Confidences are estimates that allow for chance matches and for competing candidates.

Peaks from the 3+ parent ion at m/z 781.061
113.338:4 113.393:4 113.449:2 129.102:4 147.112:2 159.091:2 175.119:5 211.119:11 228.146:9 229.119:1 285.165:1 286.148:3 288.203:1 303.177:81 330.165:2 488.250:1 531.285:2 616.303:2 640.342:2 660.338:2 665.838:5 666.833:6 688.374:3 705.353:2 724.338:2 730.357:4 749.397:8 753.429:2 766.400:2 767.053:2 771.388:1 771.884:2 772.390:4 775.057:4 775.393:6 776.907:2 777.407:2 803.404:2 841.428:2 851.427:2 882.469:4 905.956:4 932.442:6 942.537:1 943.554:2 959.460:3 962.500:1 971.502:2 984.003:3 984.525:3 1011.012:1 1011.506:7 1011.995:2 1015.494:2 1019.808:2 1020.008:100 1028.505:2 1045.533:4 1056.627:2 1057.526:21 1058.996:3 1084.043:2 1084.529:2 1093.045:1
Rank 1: ARPVSELEEQGLSREEIDQR, 0.99
Modifications: none; Explained intensity: 77%; Bond coverage: 12 of 19; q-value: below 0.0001; From protein: Leucine--tRNA ligase (leuS, B2UM29); Protein positions: 165-184; Organism: Akkermansia muciniphila
Fragment ions:
m/z 175.119: y1
m/z 303.177: y2
m/z 531.285: y4
m/z 660.338: y5
m/z 665.838: y11++
m/z 730.357: y12++
m/z 851.427: y14++
m/z 959.460: y16++
m/z 1057.526: y18++
m/z 705.353: y18+++
m/z 228.146: b2
m/z 640.342: b6
m/z 753.429: b7
m/z 882.469: b8
m/z 1011.506: b9
m/z 776.907: b14++
m/z 841.428: b15++
m/z 905.956: b16++
m/z 962.500: b17++
m/z 1020.008: b18++
m/z 1084.043: b19++
m/z 285.165: y2-H2O
m/z 286.148: y2-NH3
m/z 1015.494: y8-NH3
m/z 211.119: b2-NH3
m/z 1011.012: b18-H2O++
m/z 775.057: p-H2O+++
m/z 775.393: p-NH3+++
m/z 229.119: ID internal
m/z 330.165: SEL internal
m/z 777.407: b14++ isotope

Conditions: The material is from Akkermansia muciniphila ATCC BAA-835. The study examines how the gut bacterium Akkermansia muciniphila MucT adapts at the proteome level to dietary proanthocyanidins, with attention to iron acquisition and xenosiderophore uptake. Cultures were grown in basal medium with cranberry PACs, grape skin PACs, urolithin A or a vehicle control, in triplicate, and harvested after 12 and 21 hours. Sample details: strain: MucT (ATCC BAA-835); material: cells; medium: basal medium; treatment: vehicle control; time: 21 h. The protein sample was treated with trypsin for digestion. Instrument used: Orbitrap Exploris 480. Fragmentation used: HCD.